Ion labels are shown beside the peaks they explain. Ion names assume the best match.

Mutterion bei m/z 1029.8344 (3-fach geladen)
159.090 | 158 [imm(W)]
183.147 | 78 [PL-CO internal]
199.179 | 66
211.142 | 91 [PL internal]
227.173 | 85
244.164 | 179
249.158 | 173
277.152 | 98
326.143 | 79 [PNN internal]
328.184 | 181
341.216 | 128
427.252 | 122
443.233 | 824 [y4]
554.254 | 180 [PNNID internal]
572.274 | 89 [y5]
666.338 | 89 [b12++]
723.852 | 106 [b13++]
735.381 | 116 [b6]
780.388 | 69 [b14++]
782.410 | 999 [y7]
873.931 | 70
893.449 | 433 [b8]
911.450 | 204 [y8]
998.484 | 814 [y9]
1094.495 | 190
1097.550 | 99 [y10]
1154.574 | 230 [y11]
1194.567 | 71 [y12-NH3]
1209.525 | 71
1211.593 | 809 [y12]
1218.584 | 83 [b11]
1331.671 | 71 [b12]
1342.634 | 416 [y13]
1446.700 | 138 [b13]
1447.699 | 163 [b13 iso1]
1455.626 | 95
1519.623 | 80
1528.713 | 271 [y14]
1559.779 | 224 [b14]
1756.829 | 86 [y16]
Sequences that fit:
  KLMAQYGTPNNIDIWMGGVSEPLEPNGR [0.99]
Mods: none
Molecular formula: C135H211N37O42S2
Theoretical neutral mass: 3086.4954 Da
Protein's organism: Mus musculus

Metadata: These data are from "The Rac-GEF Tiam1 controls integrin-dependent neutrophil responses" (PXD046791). Species: Mus musculus. Proteins were cut into peptides with trypsin. Mass spectrometer Orbitrap Fusion Lumos, fragmentation HCD.